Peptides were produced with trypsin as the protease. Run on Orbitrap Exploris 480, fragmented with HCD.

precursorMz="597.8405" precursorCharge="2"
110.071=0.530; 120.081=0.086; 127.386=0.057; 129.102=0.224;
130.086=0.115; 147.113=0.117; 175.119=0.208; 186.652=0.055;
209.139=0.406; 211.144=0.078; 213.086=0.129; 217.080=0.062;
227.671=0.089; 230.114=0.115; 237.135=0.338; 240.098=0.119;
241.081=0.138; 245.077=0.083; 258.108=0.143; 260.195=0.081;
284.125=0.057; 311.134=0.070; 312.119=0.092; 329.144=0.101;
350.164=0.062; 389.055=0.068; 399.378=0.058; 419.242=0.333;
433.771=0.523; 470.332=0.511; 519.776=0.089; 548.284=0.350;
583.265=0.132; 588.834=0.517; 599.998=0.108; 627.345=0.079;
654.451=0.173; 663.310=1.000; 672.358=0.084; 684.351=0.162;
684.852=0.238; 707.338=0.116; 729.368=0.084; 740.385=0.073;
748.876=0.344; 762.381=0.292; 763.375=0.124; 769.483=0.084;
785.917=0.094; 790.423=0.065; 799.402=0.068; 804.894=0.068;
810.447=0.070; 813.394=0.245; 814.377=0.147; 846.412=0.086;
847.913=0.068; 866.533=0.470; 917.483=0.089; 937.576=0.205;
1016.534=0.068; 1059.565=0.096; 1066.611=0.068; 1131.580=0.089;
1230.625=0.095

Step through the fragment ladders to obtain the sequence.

From precursor m/z 597.8405 and charge 2+, the neutral mass comes to 1193.666 Da.

y ions in order from the C-terminus, measured from water plus a proton (19.018):
y1 147.113: +128.095 = K
y2 260.195: +113.082 = L/I
y4 470.332: +210.137 = a gap, perhaps L/I + P
y6 654.451: +184.119 = a gap, perhaps A + L/I
y7 769.483: +115.032 = D
y8 866.533: +97.050 = P
y9 937.576: +71.043 = A
y10 1066.611: +129.035 = E
Taking the last y ion from MH+ leaves 128.06 = Q

Reading from the N-terminal end, the b series starts at a proton (1.007):
b2 258.108: +257.101 = a gap, perhaps A + W, or C(+57.02) + P, or E + Q
b3 329.144: +71.036 = A

These singly charged ions give only part of the sequence: QEAPD[gap 184.119][gap 210.137]LK. Read L as L or I.

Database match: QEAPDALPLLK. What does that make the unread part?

- AL: calculated 184.121, observed 184.119
- PL: calculated 210.137, observed 210.137
The whole peptide comes to 1193.666 Da, against 1193.666 measured.

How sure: confident, 99%
Assigned peaks:
- 129.102: y1-H2O
- 130.086: y1-NH3
- 147.113: y1
- 230.114: a2
- 240.098: b2-H2O
- 241.081: b2-NH3
- 258.108: b2
- 260.195: y2
- 284.125: internal-APD
- 311.134: b3-H2O
- 312.119: b3-NH3
- 329.144: b3
- 433.771: y8++
- 470.332: y4
- 588.834: parent-H2O++
- 654.451: y6
- 707.338: b7-H2O
- 769.483: y7
- 866.533: y8
- 937.576: y9
- 1066.611: y10